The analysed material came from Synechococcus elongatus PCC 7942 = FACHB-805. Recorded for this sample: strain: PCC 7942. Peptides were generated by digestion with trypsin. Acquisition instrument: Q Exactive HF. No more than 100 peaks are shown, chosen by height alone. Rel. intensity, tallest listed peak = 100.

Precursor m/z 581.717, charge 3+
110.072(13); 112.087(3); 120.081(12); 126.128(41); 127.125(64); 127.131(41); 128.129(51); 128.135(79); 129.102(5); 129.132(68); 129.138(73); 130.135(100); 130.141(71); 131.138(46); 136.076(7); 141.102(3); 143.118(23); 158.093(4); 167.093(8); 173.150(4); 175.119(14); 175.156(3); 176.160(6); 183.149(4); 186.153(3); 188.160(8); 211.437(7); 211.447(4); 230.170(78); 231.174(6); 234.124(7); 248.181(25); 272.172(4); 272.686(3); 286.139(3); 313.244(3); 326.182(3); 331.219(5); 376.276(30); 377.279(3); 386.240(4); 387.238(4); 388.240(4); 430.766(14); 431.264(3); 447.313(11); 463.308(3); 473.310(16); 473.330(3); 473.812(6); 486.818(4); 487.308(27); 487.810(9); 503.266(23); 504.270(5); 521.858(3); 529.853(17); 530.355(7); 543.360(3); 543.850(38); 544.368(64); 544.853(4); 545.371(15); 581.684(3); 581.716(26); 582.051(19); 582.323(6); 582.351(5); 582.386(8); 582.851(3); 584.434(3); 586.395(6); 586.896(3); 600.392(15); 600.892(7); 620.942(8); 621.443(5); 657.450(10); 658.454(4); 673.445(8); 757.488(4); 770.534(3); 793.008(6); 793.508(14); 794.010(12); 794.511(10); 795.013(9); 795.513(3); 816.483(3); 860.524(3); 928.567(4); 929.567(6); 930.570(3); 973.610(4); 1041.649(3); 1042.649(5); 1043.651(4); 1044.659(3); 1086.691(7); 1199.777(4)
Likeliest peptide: [+229.1629]-TGDK[+229.1629]ILIPAK[+229.1629] (high, 99%)
Calculated monoisotopic mass: 1742.1274 Da
Explained intensity: 75%
Source protein: Bacterial nucleoid protein Hbs (Synpcc7942_2248, Q31KZ1)
Location: 65-74
Order not shown by the fragments: none
Peaks accounted for: y1 (376.276) | y2 (447.313) | y3 (544.368) | y3^2 (272.686) | y4 (657.450) | y5 (770.534) | y7^2 (620.942) | b1 (331.219) | b2 (388.240) | b3 (503.266) | b4 (860.524) | b4^2 (430.766) | b5 (973.610) | b5^2 (487.308) | b6 (1086.691) | b6^2 (543.850) | b7 (1199.777) | b7^2 (600.392) | precursor^3 (581.716) | internal-K[+229.1629]IL (584.434) | whole tag (230.170) | reporter ion (126.128) | reporter ion (127.125) | reporter ion (127.131) | reporter ion (128.129) | reporter ion (128.135) | reporter ion (129.132) | reporter ion (129.138) | reporter ion (130.135) | reporter ion (130.141) | reporter ion (131.138) | whole tag+i (231.174) | y1+i (377.279) | b4^2+i (431.264) | b5^2+i (487.810) | b3+i (504.270) | y3+i (545.371) | precursor^3+i (582.051) | precursor^3+2i (582.386) | b7^2+i (600.892) | y7^2+i (621.443) | y4+i (658.454)